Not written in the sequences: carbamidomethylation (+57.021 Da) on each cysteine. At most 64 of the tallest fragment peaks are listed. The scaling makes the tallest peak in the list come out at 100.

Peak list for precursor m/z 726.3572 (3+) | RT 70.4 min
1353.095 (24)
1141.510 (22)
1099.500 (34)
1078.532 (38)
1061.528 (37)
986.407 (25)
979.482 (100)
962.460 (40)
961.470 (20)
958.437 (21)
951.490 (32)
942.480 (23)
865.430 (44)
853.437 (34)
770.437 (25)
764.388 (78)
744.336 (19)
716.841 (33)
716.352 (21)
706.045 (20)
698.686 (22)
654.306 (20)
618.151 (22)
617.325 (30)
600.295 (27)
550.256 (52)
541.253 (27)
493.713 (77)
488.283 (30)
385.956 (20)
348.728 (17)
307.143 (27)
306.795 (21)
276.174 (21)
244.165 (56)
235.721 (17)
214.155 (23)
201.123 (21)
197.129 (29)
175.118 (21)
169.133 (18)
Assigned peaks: y4 (488.283), y5 (617.325), y6 (764.388), y7 (865.430), y8 (979.482), y9 (1078.532), b8 (986.407), b8^2 (493.713), b9 (1099.500), b9^2 (550.256), y5-NH3 (600.295), y8-H2O (961.470), y8-NH3 (962.460), y9-NH3 (1061.528), b9-H2O^2 (541.253)
Proposed peptides: {"VKTHEM[+15.9949]EDLVNTFENQVK": "highly likely"}
Calculated mass: 2176.0470 Da; Precursor error: +1.3 ppm; Intensity explained: 51%; From protein: Glycerol-3-phosphate dehydrogenase [NAD(P)+] (gpsA, A0ABM5LY45); Order not shown by the fragments: V1-D8, N15-K18

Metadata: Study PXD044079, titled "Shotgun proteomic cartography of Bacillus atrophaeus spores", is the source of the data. Taxonomy: Bacillus atrophaeus ATCC 9372. For digestion, trypsin was used. Measurements were performed with Q Exactive HF as the instrument.